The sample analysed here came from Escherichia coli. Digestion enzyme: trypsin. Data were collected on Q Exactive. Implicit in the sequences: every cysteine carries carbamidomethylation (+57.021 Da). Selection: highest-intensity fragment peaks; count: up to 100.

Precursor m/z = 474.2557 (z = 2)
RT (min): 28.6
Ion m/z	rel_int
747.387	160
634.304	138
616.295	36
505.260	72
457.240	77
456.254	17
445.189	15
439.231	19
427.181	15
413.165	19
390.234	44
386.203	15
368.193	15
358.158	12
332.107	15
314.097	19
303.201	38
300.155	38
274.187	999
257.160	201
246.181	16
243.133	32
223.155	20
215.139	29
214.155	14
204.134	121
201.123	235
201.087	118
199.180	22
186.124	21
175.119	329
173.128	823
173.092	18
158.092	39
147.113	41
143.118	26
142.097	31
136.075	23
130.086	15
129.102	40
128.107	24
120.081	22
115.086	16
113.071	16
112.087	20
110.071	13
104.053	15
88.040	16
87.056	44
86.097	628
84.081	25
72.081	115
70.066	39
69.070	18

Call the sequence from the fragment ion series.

The precursor's neutral mass is 946.497 Da, given m/z 474.2557 and charge 2+.

y ladder, read from the C-terminal end, beginning with water plus a proton (19.018):
y1 147.113: +128.095 = K
y2 204.134: +57.021 = G
y3 303.201: +99.067 = V
y4 390.234: +87.033 = S
y5 505.260: +115.026 = D
y6 634.304: +129.044 = E
y7 747.387: +113.083 = L/I
Gap from the last y ion to MH+: 200.12 = a mass that would fit L/I + S, or T + V

Partial sequence: [200.12 Da]LEDSVGK. Each L may be isoleucine.

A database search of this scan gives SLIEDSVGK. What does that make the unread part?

SL weighs 200.116, for the gap of 200.12.
The whole peptide comes to 946.497 Da, against 946.497 measured.

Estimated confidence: very strong
What each peak is:
147.113 → y1
204.134 → y2
303.201 → y3
390.234 → y4
505.260 → y5
634.304 → y6
747.387 → y7
201.123 → b2
129.102 → y1-H2O
130.086 → y1-NH3
186.124 → y2-H2O
616.295 → y6-H2O
173.128 → a2
215.139 → int. IE-CO
243.133 → int. IE
314.097 → int. EDS-H2O
332.107 → int. EDS
358.158 → int. IED
445.189 → int. IEDS
72.081 → V immonium
84.081 → K-NH3 immonium
86.097 → L/I immonium
88.040 → D immonium